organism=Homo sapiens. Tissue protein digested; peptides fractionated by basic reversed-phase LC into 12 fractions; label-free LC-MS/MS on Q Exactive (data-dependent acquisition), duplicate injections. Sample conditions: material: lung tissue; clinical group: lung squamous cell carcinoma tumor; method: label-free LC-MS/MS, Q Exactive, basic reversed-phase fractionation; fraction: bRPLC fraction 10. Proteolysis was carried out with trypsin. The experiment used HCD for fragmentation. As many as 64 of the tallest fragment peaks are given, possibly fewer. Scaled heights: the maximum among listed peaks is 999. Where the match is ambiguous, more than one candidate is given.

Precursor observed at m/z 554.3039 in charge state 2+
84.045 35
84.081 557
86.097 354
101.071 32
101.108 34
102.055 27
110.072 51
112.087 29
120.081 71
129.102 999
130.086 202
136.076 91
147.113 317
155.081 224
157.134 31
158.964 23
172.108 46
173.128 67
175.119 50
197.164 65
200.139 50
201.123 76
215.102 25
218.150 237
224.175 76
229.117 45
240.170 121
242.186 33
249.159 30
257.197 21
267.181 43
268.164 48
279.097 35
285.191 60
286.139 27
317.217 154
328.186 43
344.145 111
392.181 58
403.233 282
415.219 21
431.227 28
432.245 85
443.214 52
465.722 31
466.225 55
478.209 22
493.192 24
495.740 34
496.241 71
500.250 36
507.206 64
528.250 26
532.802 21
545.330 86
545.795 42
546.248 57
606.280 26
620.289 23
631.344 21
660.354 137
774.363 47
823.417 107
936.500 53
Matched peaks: y1 +K at 147.113, y2 +A at 218.150, y3 +V at 317.217, y4 +D at 432.245, y5 +I at 545.330, y6 +D at 660.354, y7 +Y at 823.417, y8 +L at 936.500, b1 +[Carbamyl]-K at 172.108, b2 +L at 285.191, y1-H2O at 129.102, y1-NH3 at 130.086, y2-H2O at 200.139, y2-NH3 at 201.123, y4-NH3 at 415.219, b2-H2O at 267.181, b2-NH3 at 268.164, b3-NH3 at 431.227, b6-NH3 at 774.363, a2 at 257.197, prec-NH3²⁺ at 545.795, DVA internal at 286.139, IDV internal at 328.186, DID internal at 344.145, LYD internal at 392.181, DIDV internal at 443.214, YDID internal at 507.206, immonium K-NH3 at 84.081, immonium L/I at 86.097, immonium K at 101.108, immonium Y at 136.076
Peptide: [Carbamyl]-KLYDIDVAK (near certain, 99%)
Modified residues: carbamylation on the N-terminus; Molecular formula: C50H82N12O16; Calculated mass: 1106.5972 Da; Share of listed intensity explained: 70%; Bond coverage: 8 of 8